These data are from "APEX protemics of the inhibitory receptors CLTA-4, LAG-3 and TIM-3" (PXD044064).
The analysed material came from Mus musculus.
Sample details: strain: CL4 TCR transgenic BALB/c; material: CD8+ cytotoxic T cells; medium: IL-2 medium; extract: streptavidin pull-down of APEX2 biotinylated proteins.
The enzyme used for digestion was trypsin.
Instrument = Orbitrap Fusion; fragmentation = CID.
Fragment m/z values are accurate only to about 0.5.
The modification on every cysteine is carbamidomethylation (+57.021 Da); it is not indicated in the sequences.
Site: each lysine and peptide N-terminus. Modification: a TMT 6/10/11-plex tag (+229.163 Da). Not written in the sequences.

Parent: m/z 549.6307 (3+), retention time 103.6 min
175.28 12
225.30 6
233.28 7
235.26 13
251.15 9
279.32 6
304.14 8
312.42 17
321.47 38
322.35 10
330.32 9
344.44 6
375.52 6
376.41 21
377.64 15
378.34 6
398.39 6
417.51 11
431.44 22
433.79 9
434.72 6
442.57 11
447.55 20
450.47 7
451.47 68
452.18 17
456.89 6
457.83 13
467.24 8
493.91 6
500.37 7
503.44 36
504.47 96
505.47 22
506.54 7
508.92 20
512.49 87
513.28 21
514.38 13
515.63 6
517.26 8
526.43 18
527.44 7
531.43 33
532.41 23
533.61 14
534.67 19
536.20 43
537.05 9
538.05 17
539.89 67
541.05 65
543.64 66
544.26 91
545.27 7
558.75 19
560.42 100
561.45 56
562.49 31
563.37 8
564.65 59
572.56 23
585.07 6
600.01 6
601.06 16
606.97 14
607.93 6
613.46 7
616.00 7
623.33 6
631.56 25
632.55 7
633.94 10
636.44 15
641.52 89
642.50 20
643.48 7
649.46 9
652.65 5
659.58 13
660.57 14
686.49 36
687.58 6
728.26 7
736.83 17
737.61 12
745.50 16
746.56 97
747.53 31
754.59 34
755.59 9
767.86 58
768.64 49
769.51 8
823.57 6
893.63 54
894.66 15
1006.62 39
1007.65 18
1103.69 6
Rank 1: NSISN(deam)FLHSLER 98%
Mods: deamidation on N5
Precursor mass error: +4.6 ppm
Explained intensity: 37%
Bond coverage: 10 of 11
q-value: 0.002
Protein: Acetyl-CoA carboxylase 1 (Acaca, Q5SWU9)
Neutral mass: 1645.870 Da
Residues whose order the peaks leave open: L10-E11
Fragment matches: y1 at 175.28 | y5++ at 321.47 | b1 at 344.44 | y3 at 417.51 | b2 at 431.44 | y7-H2O++ at 442.57 | b6++ at 447.55 | y7++ at 451.47 | y4 at 504.47 | y4 M+1 at 505.47 | y8++ at 508.92 | b3-H2O at 526.43 | b8++ at 572.56 | y10-H2O++ at 600.01 | b9-H2O++ at 606.97 | b4-H2O at 613.46 | b9++ at 616.00 | b4 at 631.56 | b4 M+1 at 632.55 | y5 at 641.52 | y5 M+1 at 642.50 | y11++ at 652.65 | b5 at 746.56 | b5 M+1 at 747.53 | y6 at 754.59 | y6 M+1 at 755.59 | b6 at 893.63 | b6 M+1 at 894.66 | b7 at 1006.62 | b7 M+1 at 1007.65 | y9 at 1103.69